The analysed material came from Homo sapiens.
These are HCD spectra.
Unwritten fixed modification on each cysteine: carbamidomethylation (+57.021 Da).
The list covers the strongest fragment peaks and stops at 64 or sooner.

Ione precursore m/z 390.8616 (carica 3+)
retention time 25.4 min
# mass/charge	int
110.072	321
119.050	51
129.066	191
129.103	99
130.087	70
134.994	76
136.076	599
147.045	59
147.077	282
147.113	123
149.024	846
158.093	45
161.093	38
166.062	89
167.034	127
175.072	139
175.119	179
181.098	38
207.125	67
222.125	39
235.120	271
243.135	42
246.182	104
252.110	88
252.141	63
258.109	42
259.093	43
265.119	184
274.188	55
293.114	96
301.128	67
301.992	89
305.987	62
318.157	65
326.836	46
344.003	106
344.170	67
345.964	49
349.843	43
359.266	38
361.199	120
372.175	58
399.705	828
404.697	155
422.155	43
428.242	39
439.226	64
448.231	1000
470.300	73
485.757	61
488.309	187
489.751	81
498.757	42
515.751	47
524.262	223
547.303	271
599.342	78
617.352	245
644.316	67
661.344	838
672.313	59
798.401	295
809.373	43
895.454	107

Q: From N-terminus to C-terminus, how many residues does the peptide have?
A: A total of 10 residues.

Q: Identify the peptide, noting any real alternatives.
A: SSTPHNVSWR (prob. 99%)

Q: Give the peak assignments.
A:
y3	448.231
y5	661.344
y6 2+	399.705
immonium H	110.072
y6	798.401
a2	147.077
y4	547.303
int. PH	235.120
y1	175.119
b2	175.072
y2	361.199
y7	895.454
int. HN	252.110
y8-H2O 2+	489.751
int. PH-CO	207.125
y5-NH3	644.316
y2-NH3	344.170
y7-H2O 2+	439.226
y1-NH3	158.093
b3-H2O	258.109
y8 2+	498.757

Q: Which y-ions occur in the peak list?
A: y1, y2, y3, y4, y5, y6, y7 and y8.